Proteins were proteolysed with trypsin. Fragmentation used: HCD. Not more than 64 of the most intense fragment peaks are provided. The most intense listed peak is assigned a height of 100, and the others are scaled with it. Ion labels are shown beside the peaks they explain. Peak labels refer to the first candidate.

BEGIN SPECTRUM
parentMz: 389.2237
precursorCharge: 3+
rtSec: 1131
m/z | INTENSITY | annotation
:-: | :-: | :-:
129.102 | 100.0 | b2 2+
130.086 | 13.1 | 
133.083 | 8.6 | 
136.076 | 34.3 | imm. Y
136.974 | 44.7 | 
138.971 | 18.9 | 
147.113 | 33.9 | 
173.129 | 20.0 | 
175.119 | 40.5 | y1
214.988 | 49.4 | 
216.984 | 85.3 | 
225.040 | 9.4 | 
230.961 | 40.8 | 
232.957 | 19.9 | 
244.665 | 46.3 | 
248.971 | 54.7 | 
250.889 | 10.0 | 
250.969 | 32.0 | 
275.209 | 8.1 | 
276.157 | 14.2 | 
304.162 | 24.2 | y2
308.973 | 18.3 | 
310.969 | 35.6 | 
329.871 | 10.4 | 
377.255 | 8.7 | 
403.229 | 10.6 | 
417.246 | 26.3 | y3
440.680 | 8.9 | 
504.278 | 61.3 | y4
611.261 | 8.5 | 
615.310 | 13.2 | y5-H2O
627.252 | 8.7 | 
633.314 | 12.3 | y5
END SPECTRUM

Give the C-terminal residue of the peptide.
Arginine [R].

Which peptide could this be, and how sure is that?
KKYIESLER, almost certain, 99%

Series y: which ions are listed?
y1, y2, y3, y4 and y5.

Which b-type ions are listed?
b2.

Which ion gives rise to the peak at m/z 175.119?
m/z 175.119 is y1: the last residue (R), charge 1+.

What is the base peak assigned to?
The peak at m/z 129.102 is b2 2+: the first 2 residues (KK), charge 2+.